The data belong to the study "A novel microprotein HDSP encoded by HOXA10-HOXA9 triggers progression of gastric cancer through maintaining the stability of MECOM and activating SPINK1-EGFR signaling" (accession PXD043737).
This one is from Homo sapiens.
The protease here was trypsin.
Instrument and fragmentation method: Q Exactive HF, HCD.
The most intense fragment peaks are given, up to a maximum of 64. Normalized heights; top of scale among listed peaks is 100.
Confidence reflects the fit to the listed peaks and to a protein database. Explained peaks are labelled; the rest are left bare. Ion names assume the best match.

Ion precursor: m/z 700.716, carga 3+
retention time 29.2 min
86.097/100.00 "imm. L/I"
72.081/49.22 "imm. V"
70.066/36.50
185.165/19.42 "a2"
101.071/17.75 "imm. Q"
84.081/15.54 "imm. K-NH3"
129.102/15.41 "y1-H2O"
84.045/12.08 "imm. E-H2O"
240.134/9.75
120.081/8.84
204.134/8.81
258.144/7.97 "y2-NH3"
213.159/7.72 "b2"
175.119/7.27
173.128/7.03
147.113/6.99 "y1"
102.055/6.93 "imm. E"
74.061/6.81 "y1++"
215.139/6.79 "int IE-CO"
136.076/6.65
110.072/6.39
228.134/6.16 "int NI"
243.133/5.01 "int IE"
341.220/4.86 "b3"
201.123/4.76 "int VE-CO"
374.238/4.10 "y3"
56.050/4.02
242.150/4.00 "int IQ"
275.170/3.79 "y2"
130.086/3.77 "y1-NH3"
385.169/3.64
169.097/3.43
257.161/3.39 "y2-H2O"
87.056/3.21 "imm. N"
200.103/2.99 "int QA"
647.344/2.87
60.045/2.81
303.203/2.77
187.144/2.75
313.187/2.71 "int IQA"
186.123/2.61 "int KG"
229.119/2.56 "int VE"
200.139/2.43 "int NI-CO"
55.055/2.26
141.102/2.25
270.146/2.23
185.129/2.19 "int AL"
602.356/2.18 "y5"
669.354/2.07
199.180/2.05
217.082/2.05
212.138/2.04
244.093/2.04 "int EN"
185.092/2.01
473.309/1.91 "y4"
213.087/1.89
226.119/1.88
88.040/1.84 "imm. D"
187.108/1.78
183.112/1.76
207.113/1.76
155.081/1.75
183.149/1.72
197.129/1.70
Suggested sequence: VIQALAM[+15.9949]KGDVENIEVVQK
Estimated probability: 90%
Chemical formula: C91H158N24O30S
Share of listed intensity explained: 70%
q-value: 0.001
Species: Homo sapiens
Neutral mass: 2099.126 Da
Order taken from the database: V1-I2, A4-I14